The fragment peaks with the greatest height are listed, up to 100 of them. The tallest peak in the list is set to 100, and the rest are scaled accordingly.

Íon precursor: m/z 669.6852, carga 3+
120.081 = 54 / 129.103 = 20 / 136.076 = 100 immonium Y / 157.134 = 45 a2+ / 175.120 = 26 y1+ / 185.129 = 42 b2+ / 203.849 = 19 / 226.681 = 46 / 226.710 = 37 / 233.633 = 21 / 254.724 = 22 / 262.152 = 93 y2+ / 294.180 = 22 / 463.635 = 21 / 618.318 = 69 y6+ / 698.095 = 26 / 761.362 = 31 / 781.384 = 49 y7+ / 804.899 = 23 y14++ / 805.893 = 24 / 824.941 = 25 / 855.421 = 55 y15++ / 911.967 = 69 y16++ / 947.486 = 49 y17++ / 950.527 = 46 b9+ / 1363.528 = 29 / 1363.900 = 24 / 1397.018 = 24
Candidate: IALTSSELLYIYGALDSR plus a sodium ion in place of a proton (+21.982 Da), site not determined (90%)
From protein: Poly(A) RNA polymerase, mitochondrial (MTPAP, Q9NVV4); Taxon: Homo sapiens; Neutral mass: 2006.034 Da

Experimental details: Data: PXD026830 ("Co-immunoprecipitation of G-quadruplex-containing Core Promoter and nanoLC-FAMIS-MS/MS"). organism=Homo sapiens. Protease for the digest: trypsin. MS/MS on Orbitrap Exploris 480, fragmentation by HCD.